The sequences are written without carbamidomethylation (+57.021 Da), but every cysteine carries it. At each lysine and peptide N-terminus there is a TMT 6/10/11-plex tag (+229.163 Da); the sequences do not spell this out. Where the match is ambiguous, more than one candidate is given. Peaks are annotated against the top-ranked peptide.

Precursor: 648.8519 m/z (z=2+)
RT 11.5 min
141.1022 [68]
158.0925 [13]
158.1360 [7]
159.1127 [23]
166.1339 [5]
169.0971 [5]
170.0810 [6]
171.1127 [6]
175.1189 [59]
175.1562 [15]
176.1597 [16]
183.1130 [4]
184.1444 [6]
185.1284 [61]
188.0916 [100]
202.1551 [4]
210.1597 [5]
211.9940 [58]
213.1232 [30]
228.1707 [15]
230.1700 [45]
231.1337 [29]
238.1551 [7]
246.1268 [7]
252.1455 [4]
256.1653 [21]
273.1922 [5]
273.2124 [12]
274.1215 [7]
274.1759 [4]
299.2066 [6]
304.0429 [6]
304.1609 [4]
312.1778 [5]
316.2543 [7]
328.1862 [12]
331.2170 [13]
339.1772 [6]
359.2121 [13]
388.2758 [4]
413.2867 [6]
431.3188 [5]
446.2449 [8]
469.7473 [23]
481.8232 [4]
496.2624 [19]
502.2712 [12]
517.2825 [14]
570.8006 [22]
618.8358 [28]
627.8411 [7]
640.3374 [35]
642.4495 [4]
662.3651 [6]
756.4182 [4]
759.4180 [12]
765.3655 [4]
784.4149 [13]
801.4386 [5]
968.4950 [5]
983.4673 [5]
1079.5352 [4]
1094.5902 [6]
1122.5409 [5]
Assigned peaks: {"175.1189": "y1+", "230.1700": "whole tag", "640.3374": "precursor-NH3++", "469.7473": "y8++", "496.2624": "y4+", "517.2825": "b3+", "784.4149": "b5-NH3+", "158.0925": "y1-NH3+", "331.2170": "a1+", "359.2121": "b1+", "446.2449": "b2+", "968.4950": "b7-NH3+", "312.1778": "y2+", "801.4386": "b5+"}
Best match: ESAQRPSHR
Confidence in the match: 0.98
Not ruled out: n/a
Chemical formula: C50[13C]4H90N19[15N]O17
Error: -0.4 ppm
Matched intensity: 27%
Organism: Mus musculus

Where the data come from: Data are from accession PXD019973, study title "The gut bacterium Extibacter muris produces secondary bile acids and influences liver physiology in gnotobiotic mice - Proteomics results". Sample organism: Mus musculus. Liver lysed in urea/CHAPS buffer, desalted, TMT-10-plex labelled; nano-UPLC (C18, 150 min gradient) on Q Exactive HF; search against mouse UniProt in ProteomeDiscoverer 2.2. Recorded for this sample: material: liver. Protease used: trypsin. The mass spectrometer used for acquisition was Q Exactive HF.